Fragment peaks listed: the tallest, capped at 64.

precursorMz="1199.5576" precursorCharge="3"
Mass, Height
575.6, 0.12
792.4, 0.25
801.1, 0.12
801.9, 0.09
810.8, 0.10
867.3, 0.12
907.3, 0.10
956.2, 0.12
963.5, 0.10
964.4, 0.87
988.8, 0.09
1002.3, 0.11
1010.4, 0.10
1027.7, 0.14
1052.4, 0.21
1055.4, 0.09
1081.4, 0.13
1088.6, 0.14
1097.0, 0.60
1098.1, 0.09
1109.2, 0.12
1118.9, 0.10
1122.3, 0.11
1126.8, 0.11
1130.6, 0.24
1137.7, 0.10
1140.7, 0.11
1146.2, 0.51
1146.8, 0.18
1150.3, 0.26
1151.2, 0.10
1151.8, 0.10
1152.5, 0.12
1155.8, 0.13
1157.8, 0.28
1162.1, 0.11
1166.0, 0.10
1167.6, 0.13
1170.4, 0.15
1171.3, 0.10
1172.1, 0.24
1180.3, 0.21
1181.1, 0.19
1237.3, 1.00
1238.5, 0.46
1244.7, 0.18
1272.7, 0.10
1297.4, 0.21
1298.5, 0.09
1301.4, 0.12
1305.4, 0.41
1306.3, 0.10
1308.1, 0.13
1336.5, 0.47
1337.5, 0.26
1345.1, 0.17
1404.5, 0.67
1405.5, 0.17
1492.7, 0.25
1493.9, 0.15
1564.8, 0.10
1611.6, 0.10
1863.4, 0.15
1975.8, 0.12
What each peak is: none
Proposed peptides: no reliable match
Precursor neutral mass: 3595.651 Da

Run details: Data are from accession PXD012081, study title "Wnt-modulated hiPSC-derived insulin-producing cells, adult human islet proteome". Sample from Homo sapiens. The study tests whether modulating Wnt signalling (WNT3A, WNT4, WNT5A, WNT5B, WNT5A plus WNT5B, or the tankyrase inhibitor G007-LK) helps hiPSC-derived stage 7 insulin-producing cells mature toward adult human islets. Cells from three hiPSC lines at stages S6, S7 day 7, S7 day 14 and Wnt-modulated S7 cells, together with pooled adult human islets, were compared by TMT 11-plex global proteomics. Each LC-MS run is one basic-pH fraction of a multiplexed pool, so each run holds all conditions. Experimental condition: run type: fraction series; material: hiPSC-derived pancreatic endocrine cells and adult pancreatic islets (mixed in TMT pool); extract: basic pH reversed-phase peptide fraction. Digestion enzyme: trypsin. The measurements used Orbitrap Fusion as the mass spectrometer and CID for fragmentation. Fragment masses are of low resolution, good to about 0.5 m/z.